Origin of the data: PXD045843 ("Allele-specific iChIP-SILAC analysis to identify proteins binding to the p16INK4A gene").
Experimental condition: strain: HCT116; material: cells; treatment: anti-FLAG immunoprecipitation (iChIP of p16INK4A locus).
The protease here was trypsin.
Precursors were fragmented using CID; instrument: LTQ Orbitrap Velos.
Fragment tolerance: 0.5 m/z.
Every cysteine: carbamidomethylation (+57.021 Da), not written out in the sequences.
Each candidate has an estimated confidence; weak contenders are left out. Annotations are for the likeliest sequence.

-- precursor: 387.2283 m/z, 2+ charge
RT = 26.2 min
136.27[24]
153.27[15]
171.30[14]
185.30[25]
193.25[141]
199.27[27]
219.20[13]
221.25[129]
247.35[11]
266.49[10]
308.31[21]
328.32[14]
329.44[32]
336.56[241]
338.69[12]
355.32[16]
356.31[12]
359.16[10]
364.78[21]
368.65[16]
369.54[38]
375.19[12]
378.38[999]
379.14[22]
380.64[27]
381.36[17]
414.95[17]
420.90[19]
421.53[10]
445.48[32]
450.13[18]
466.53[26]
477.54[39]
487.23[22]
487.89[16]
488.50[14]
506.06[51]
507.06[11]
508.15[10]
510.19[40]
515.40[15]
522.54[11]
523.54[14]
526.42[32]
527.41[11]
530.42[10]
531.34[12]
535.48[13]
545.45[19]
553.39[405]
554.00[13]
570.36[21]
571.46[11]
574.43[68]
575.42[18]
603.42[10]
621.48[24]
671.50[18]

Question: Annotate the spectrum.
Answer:
y4+	466.53
y5+ +S	553.39
b2+ +GY	221.25
b3+ +S	308.31
b6+ +SLL	621.48
a2+	193.25
prec-H2O++	378.38

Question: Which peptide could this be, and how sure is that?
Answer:
1) GYSSLLK(+6.02) (99%)

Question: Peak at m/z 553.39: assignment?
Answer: m/z 553.39 is labelled y5+, which refers to the last 5 residues (SSLLK), charge 1+.

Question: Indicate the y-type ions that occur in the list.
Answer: y4 and y5.

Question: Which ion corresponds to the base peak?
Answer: For m/z 378.38, the assignment is prec-H2O++: the whole peptide after loss of water.

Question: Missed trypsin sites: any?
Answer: It has none.